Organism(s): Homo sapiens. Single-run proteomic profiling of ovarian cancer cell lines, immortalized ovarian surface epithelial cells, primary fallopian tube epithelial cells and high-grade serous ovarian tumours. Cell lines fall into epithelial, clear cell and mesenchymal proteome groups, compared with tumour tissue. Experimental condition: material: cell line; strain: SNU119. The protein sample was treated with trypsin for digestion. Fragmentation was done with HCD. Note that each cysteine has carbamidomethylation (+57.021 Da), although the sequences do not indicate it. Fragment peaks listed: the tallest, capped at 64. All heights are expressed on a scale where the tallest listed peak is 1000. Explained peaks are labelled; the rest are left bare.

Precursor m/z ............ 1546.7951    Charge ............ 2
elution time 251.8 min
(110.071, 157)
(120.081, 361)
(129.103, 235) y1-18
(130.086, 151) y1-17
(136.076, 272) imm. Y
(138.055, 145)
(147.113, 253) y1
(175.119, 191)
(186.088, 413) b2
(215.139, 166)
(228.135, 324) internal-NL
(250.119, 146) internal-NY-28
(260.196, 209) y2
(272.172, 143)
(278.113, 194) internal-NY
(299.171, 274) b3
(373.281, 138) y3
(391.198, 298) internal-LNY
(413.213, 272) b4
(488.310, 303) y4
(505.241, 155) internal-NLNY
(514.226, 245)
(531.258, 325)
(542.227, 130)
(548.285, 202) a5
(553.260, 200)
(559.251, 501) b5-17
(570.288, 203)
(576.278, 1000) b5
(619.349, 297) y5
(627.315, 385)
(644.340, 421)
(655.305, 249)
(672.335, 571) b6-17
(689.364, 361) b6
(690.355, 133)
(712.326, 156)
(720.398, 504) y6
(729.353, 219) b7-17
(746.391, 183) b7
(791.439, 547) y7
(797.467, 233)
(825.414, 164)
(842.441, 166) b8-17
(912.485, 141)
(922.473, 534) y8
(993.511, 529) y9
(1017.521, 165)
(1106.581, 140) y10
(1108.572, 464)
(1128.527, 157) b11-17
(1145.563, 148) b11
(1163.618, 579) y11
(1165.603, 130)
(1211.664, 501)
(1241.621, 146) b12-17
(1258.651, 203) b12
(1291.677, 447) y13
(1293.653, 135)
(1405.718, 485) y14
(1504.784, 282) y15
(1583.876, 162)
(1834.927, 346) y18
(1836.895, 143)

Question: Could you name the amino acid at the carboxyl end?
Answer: Lysine (K).

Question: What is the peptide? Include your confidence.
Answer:
1. ANLNYIGLDGNIGCLVNGAGLAMATMDIIK - 99%

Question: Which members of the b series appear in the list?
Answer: b2, b3, b4, b5, b6, b7, b11 and b12.

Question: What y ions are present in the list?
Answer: y1, y2, y3, y4, y5, y6, y7, y8, y9, y10, y11, y13, y14, y15 and y18.

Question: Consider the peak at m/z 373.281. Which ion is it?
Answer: At m/z 373.281: y3, corresponding to the last 3 residues (IIK), charge 1+.

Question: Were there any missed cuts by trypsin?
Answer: No site was missed.